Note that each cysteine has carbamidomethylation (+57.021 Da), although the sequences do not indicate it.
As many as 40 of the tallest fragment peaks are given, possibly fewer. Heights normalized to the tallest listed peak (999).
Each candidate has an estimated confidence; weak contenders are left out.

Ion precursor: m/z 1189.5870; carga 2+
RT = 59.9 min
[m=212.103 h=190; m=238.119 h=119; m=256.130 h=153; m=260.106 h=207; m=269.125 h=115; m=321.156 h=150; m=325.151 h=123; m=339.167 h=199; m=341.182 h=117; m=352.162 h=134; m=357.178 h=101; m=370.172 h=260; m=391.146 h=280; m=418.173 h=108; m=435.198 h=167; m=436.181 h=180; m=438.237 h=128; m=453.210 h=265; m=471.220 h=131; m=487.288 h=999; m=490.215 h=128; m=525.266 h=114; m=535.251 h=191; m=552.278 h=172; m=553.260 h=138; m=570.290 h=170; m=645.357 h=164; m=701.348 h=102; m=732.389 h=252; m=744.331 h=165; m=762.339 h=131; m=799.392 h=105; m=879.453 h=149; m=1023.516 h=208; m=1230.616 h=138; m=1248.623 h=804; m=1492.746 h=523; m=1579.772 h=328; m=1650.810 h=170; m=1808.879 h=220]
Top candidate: NPGTTVSAASPFPQGSFSGTPGSVK
ID confidence: confident
Monoisotopic mass: 2377.1550 Da | Precursor mass error: +1.9 ppm | Explained intensity: 72% | From protein: Protein AF-10 (MLLT10, P55197) | Location: 337-361 | Protein's organism: Homo sapiens | Residues the ladder does not order: N1-P2, S7-A8, P11-F12, P13-Q14, G15-S16, G19-T20, P21-K25
Interpreted peaks: 212.103 (b2) | 238.119 (int PGT-H2O) | 256.130 (int PGT) | 269.125 (b3) | 341.182 (int PGSV) | 352.162 (b4-H2O) | 357.178 (int PGTT) | 370.172 (b4) | 453.210 (b5-H2O) | 471.220 (b5) | 487.288 (y5) | 552.278 (b6-H2O) | 553.260 (b6-NH3) | 570.290 (b6) | 645.357 (y7) | 732.389 (y8) | 799.392 (b9) | 879.453 (y9) | 1023.516 (y11) | 1230.616 (y13-H2O) | 1248.623 (y13) | 1492.746 (y15) | 1579.772 (y16) | 1650.810 (y17) | 1808.879 (y19)

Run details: Origin (species): Homo sapiens. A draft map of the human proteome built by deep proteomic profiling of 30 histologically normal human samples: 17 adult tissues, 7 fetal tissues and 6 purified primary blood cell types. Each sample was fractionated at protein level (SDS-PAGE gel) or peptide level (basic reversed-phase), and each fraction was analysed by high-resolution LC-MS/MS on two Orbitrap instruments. Sample conditions: clinical group: histologically normal; time: adult; material: testis; extract: basic reversed-phase peptide fractionation; method: basic reversed-phase fractionation, LTQ Orbitrap Elite; fraction: 15. The proteins had been digested by trypsin. The fragments were produced by HCD.